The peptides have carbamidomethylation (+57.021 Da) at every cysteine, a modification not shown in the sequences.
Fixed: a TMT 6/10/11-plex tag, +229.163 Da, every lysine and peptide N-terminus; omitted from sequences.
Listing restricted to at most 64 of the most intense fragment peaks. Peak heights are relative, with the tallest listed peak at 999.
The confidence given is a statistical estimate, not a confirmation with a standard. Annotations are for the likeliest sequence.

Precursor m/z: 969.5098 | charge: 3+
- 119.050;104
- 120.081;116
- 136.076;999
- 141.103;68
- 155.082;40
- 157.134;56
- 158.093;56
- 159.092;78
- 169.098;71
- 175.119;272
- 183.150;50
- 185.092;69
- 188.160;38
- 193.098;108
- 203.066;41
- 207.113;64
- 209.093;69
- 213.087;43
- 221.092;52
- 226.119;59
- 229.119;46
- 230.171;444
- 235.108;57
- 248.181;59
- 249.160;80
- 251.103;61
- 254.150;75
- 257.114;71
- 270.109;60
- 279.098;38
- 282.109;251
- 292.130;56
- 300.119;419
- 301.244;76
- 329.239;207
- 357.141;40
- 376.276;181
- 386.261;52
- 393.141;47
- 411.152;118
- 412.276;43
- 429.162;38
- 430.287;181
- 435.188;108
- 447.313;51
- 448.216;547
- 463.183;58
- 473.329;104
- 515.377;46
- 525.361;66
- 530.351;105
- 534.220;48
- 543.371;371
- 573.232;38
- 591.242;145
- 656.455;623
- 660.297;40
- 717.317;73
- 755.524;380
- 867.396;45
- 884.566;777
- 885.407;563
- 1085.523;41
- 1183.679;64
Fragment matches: 175.12: y1+, 448.22: y4+, 660.30: y6+, 717.32: y7+, 885.41: y9+, 1085.52: y11+, 329.24: b1+, 430.29: b2+, 543.37: b3+, 656.46: b4+, 755.52: b5+, 884.57: b6+, 1183.68: b9+, 158.09: y1-NH3+, 867.40: y9-H2O+, 412.28: b2-H2O+, 525.36: b3-H2O+, 301.24: a1+, 515.38: a3+, 141.10: internal PA-CO, 155.08: internal GP, 169.10: internal PA, 185.09: internal PS, 193.10: internal GY-CO, 203.07: internal SD, 207.11: internal YA-CO, 213.09: internal PD, 221.09: internal GY, 226.12: internal PAG, 229.12: internal VE, 235.11: internal YA, 251.10: internal DY-CO, 270.11: internal GPD, 279.10: internal DY, 282.11: internal PSD-H2O, 292.13: internal YAG, 300.12: internal PSD, 357.14: internal PDGS, 429.16: internal EPSD, 463.18: internal PSDY, 534.22: internal PSDYA, 591.24: internal PSDYAG, 136.08: imm(Y), 230.17: whole tag
Match: VTILVEPSDYAGYLASLPAGPDGSER
Assignment confidence: confident
Close rivals: none
Mods: only the fixed ones
Formula: C127[13C]4H205N30[15N]O43
Theoretical neutral mass: 2905.4912 Da
Matched intensity: 83%
Cleavages seen: 13 of 25
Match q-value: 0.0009
Protein match: Bifunctional phosphoribosylaminoimidazolecarboxamide formyltransferase (EMIHUDRAFT_424199, R1ELN4)
Position in protein: 140-165
Order not fixed by the main ion series: P7-D9, Y10-A15, S16-L17, P18-A19, P21-D22, G23-E25

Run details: Source species: Emiliania huxleyi. Digested with trypsin. Instrument = Q Exactive HF; fragmentation = HCD.